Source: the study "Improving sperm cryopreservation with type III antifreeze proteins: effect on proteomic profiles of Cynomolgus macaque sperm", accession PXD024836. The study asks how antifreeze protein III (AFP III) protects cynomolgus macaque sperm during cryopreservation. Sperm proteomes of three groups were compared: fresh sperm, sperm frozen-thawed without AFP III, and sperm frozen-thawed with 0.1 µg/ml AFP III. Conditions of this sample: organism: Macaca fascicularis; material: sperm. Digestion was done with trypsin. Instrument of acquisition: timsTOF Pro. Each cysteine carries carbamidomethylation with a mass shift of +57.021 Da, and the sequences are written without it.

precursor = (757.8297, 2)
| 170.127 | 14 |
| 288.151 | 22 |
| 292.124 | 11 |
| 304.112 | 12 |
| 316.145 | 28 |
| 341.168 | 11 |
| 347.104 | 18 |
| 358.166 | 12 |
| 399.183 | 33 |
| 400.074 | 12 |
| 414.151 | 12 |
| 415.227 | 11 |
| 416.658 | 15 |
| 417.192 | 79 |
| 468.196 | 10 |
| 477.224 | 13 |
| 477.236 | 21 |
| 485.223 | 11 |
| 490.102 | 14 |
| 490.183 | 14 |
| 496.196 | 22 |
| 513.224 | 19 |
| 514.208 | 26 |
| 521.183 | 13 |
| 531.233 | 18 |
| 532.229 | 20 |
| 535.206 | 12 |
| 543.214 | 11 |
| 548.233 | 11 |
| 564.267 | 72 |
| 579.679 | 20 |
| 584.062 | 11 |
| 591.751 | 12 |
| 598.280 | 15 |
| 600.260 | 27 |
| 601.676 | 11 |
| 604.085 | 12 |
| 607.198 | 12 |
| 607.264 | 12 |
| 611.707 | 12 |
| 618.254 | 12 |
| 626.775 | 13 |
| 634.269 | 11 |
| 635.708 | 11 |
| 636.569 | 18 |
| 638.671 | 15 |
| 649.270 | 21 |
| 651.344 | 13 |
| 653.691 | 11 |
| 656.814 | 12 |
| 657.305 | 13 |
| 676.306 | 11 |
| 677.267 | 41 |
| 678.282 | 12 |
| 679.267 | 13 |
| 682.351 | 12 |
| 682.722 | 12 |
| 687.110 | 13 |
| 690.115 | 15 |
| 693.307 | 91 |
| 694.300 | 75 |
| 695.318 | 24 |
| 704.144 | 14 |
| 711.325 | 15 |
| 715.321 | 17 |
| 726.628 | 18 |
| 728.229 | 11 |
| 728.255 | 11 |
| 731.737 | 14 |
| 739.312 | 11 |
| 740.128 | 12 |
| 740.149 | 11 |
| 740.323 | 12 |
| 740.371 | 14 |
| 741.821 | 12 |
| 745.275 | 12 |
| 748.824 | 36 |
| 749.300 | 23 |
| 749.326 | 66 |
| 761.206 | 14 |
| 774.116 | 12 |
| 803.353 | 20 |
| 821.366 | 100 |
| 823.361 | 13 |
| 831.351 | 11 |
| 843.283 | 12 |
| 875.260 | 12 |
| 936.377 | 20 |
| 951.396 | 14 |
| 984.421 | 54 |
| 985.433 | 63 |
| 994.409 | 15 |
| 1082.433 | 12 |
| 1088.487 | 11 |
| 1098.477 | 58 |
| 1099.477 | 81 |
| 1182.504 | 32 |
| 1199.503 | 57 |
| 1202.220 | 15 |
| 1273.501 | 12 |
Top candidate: SN[+0.9840]LTNYQESNTSR (confident)
PTMs: deamidation on N2
Theoretical neutral mass: 1513.6645 Da
Mass error: -13.0 ppm
Share of listed intensity explained: 51%
Bonds covered: 8 of 12
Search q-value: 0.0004
Precursor neutral mass: 1513.645 Da
Residues whose order the peaks leave open: S1-N2, N10-R13
Ions assigned: 477.236 = y4+, 564.267 = y5+, 693.307 = y6+, 821.366 = y7+, 984.421 = y8+, 1098.477 = y9+, 1199.503 = y10+, 600.260 = y10++, 656.814 = y11++, 316.145 = b3+, 417.192 = b4+, 531.233 = b5+, 694.300 = b6+, 951.396 = b8+, 803.353 = y7-H2O+, 1182.504 = y10-NH3+, 591.751 = y10-NH3++, 399.183 = b4-H2O+, 513.224 = b5-H2O+, 514.208 = b5-NH3+, 677.267 = b6-NH3+, 288.151 = a3+, 748.824 = prec-H2O++, 749.326 = prec-NH3++, 292.124 = int. YQ, 535.206 = int. NYQE, 985.433 = y8+ M+1